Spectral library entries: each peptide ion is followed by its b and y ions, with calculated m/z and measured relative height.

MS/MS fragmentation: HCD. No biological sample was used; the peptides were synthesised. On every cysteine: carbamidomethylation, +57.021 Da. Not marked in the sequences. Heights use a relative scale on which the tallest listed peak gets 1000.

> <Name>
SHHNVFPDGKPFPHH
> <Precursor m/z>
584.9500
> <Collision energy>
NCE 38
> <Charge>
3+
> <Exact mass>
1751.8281
156.077 1000 (y1); 225.098 340 (b2); 238.604 30 (b4++); 288.138 40 (b5++); 293.136 90 (y2); 317.658 50 (y5++)
362.157 140 (b3); 390.188 500 (y3); 476.200 250 (b4); 516.257 40 (y9++); 537.257 40 (y4); 575.268 250 (b5)
634.310 280 (y5); 722.337 80 (b6); 819.426 50 (y7); 934.453 40 (y8); 1031.506 80 (y9); 1178.574 20 (y10)

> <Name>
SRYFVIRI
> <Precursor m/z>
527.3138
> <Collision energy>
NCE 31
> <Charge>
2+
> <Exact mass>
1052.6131
132.102 190 (y1); 244.140 150 (b2); 288.203 170 (y2); 401.287 250 (y3); 461.767 370 (b7++); 500.355 320 (y4)
554.272 160 (b4); 647.424 520 (y5); 653.341 580 (b5); 766.425 450 (b6); 810.487 1000 (y6)

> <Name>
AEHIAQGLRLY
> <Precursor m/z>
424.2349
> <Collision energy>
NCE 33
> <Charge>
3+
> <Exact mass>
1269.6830
182.081 110 (y1); 201.087 20 (b2); 261.637 30 (b5++); 295.165 40 (y2); 311.190 10 (y5++); 338.146 740 (b3)
451.230 180 (b4); 451.266 180 (y3); 488.770 50 (b9++); 522.267 220 (b5); 535.809 10 (y9++); 564.350 200 (y4)
621.372 1000 (y5); 650.326 10 (b6); 707.347 30 (b7); 749.430 90 (y6); 820.468 60 (y7); 933.552 30 (y8)

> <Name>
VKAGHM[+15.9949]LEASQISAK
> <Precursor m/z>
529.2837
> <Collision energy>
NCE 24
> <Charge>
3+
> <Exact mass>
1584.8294
147.113 30 (y1); 218.150 20 (y2); 228.171 100 (b2); 305.182 40 (y3); 320.665 70 (b6++); 377.207 70 (b7++)
418.266 30 (y4); 441.729 190 (b8++); 477.247 80 (b9++); 493.288 40 (b5); 520.763 40 (b10++); 546.325 20 (y5)
547.282 40 (y10++); 584.793 30 (b11++); 615.811 80 (y11++); 633.357 90 (y6); 641.335 30 (b12++); 644.322 70 (y12++)
679.840 1000 (y13++); 684.851 20 (b13++); 704.394 160 (y7); 720.369 10 (b14++); 743.888 170 (y14++); 833.436 100 (y8)
946.520 50 (y9); 1093.556 10 (y10)

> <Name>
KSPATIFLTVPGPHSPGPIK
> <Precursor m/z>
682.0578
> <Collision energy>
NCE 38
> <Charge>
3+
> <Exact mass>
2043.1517
147.113 240 (y1); 157.097 30 (b3++); 216.134 80 (b2); 260.197 20 (y2); 357.250 100 (y3); 368.211 30 (y7++)
384.224 50 (b4); 414.271 120 (y4); 416.737 120 (y8++); 445.248 70 (y9++); 485.272 50 (b5); 493.775 380 (y10++)
511.324 680 (y5); 543.309 20 (y11++); 598.356 480 (y6); 650.375 20 (y13++); 735.415 90 (y7); 745.424 220 (b7)
832.468 160 (y8); 858.508 100 (b8); 889.489 180 (y9); 959.556 70 (b9); 986.542 1000 (y10); 1085.610 30 (y11)
1186.658 70 (y12); 1446.810 20 (y14)

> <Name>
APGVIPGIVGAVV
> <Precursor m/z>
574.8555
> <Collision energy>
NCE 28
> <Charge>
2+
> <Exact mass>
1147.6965
118.086 150 (y1); 217.155 270 (y2); 325.187 60 (b4); 438.271 190 (b5); 444.282 20 (y5); 592.345 30 (b7)
705.429 160 (b8); 711.440 140 (y8); 804.498 100 (b9); 824.524 10 (y9); 861.519 440 (b10); 932.556 1000 (b11)
1031.625 190 (b12)

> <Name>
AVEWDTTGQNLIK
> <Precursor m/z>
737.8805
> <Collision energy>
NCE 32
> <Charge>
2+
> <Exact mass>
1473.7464
147.113 370 (y1); 171.113 1000 (b2); 260.197 180 (y2); 300.155 390 (b3); 373.281 70 (y3); 487.324 170 (y4)
601.262 30 (b5); 615.382 40 (y5); 672.404 500 (y6); 773.452 400 (y7); 874.499 630 (y8); 989.526 820 (y9)
1175.605 540 (y10); 1304.648 250 (y11)

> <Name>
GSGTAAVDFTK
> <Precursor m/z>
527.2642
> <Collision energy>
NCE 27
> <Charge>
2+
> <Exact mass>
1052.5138
145.061 190 (b2); 147.113 60 (y1); 202.082 30 (b3); 248.160 110 (y2); 303.130 190 (b4); 374.167 80 (b5)
376.203 40 (y7++); 395.229 140 (y3); 426.727 60 (y8++); 445.204 50 (b6); 455.237 30 (y9++); 510.256 300 (y4)
544.273 20 (b7); 609.324 480 (y5); 680.361 980 (y6); 751.398 1000 (y7); 852.446 170 (y8); 909.468 370 (y9)

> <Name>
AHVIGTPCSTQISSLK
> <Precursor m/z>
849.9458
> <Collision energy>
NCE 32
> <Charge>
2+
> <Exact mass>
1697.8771
147.113 40 (y1); 209.103 1000 (b2); 260.197 20 (y2); 308.172 970 (b3); 347.229 40 (y3); 421.256 130 (b4)
434.261 90 (y4); 478.277 70 (b5); 547.345 60 (y5); 560.787 10 (y10++); 576.777 20 (b11++); 579.325 130 (b6)
675.404 30 (y6); 776.451 20 (y7); 814.427 40 (y15++); 863.483 40 (y8); 1023.514 20 (y9); 1120.567 410 (y10)
1152.547 20 (b11); 1221.614 80 (y11); 1265.631 10 (b12); 1278.636 340 (y12); 1391.720 300 (y13); 1490.788 180 (y14)

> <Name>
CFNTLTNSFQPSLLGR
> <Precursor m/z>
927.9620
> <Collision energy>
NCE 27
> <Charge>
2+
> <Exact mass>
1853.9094
175.119 60 (y1); 232.140 220 (y2); 308.106 200 (b2); 345.224 160 (y3); 422.149 170 (b3); 458.309 30 (y4)
523.197 190 (b4); 545.341 40 (y5); 636.281 90 (b5); 642.393 1000 (y6); 737.329 60 (b6); 770.452 210 (y7)
851.372 20 (b7); 917.520 230 (y8); 938.404 40 (b8); 1004.552 240 (y9); 1118.595 410 (y10); 1213.531 60 (b10)
1219.643 830 (y11); 1332.727 230 (y12); 1433.775 150 (y13); 1547.818 130 (y14)

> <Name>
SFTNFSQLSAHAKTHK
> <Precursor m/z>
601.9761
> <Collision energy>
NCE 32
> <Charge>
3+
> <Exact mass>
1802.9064
147.113 120 (y1); 235.108 410 (b2); 284.172 120 (y2); 336.155 90 (b3); 361.209 30 (y6++); 385.219 90 (y3)
440.243 30 (y8++); 496.785 120 (y9++); 513.314 180 (y4); 560.815 110 (y10++); 584.352 130 (y5); 597.267 20 (b5)
604.331 570 (y11++); 677.865 580 (y12++); 721.410 180 (y6); 734.886 440 (y13++); 785.410 1000 (y14++); 792.448 90 (y7)
879.480 330 (y8); 992.564 180 (y9); 1120.622 20 (y10); 1207.654 120 (y11)

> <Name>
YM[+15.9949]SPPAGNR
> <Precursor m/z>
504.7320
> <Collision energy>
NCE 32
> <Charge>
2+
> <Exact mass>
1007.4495
175.119 20 (y1); 257.640 40 (y5++); 306.167 270 (y6++); 311.106 270 (b2); 346.183 30 (y3); 349.683 20 (y7++)
398.138 90 (b3); 417.220 40 (y4); 423.200 20 (y8++); 514.273 260 (y5); 611.326 580 (y6); 698.358 1000 (y7)
845.393 30 (y8)

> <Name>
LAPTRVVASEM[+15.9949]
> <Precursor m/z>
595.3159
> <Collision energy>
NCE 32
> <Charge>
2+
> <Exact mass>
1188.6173
166.053 1000 (y1); 185.128 180 (b2); 295.096 120 (y2); 382.128 130 (y3); 453.165 100 (y4); 503.255 250 (y9++)
538.774 10 (y10++); 539.330 50 (b5); 552.233 20 (y5); 638.398 70 (b6); 737.467 210 (b7); 807.403 40 (y7)
808.504 200 (b8); 895.536 130 (b9); 908.451 70 (y8); 1005.503 460 (y9); 1024.579 260 (b10); 1076.541 30 (y10)